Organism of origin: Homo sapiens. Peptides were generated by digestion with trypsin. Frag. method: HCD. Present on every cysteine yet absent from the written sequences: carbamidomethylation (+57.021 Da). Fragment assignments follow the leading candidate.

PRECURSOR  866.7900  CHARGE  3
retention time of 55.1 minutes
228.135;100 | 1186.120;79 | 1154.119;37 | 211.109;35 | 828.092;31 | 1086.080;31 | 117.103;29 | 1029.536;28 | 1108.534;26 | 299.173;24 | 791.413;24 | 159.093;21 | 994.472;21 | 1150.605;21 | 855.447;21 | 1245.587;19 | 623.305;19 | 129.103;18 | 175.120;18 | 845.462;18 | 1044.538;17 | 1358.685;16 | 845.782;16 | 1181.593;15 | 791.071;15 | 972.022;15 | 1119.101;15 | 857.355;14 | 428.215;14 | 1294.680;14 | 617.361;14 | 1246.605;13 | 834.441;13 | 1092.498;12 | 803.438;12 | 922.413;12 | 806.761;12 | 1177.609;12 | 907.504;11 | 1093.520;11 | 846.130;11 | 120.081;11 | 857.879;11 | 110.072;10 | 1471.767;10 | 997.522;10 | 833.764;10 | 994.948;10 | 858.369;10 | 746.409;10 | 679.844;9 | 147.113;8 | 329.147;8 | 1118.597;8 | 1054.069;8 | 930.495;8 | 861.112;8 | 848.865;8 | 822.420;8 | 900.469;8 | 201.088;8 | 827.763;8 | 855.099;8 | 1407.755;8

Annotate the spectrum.
* 110.072 = H immonium
* 175.120 = y1
* 201.088 = int(AE)
* 211.109 = b2-NH3
* 228.135 = b2
* 299.173 = b3
* 329.147 = int(QAE)
* 428.215 = b4
* 617.361 = y5
* 623.305 = y10^2+
* 679.844 = y11^2+
* 746.409 = y6
* 833.764 = y21^3+
* 845.462 = precursor-CH4SO^3+
* 861.112 = precursor-NH3^3+
* 907.504 = y15^2+
* 930.495 = y8-CH4SO
* 972.022 = y16^2+
* 1029.536 = y17^2+
* 1044.538 = y9-CH4SO
* 1086.080 = y18^2+
* 1108.534 = y9
* 1118.597 = y19-CH4SO^2+
* 1119.101 = y19-CH4SO^2+ M+1
* 1150.605 = y19^2+
* 1154.119 = y20-CH4SO^2+
* 1177.609 = y20-NH3^2+
* 1181.593 = y10-CH4SO
* 1186.120 = y20^2+
* 1245.587 = y10
* 1294.680 = y11-CH4SO
* 1358.685 = y11
* 1471.767 = y12

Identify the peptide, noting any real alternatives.
VQAELDETKIILHNTM[Oxidation]ESLLER - very strong